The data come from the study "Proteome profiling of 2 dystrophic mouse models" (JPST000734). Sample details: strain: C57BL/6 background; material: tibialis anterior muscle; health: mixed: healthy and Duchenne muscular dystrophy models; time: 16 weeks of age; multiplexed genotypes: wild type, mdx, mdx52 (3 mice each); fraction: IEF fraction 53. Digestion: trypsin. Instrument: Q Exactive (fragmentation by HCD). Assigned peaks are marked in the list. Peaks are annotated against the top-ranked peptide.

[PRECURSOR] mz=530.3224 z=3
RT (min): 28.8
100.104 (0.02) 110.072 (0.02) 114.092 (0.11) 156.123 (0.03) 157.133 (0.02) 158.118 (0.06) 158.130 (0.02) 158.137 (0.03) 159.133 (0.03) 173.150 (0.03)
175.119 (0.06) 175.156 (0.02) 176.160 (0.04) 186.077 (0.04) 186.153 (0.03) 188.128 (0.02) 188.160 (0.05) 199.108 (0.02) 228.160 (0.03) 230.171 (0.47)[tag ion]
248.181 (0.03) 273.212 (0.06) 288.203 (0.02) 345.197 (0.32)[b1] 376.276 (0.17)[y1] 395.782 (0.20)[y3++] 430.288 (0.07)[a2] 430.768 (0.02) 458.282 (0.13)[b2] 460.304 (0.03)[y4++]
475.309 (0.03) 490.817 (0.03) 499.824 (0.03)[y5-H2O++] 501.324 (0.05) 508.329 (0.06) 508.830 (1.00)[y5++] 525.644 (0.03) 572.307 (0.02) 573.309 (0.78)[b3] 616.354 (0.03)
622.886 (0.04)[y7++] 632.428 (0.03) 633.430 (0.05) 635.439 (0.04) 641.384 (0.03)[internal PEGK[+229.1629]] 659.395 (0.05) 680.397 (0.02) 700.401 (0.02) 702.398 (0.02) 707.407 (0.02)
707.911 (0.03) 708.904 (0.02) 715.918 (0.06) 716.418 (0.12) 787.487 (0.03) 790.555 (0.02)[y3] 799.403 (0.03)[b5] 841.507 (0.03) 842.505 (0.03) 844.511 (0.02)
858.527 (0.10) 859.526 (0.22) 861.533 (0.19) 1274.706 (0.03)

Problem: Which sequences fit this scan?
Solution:
- [+229.1629]-DIDPEGK[+229.1629]K[+229.1629] (0.99)

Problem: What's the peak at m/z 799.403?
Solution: The peak at m/z 799.403 is b5: the first 5 residues (DIDPE), charge 1+.

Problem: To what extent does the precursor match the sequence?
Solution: Calculated m/z: 530.3220; error: +0.8 ppm.

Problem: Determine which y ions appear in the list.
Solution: y1, y3, y4, y5 and y7.

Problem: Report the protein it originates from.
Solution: DNA-directed RNA polymerases I, II, and III subunit RPABC3 (Polr2h, Q923G2), residues 14 to 21.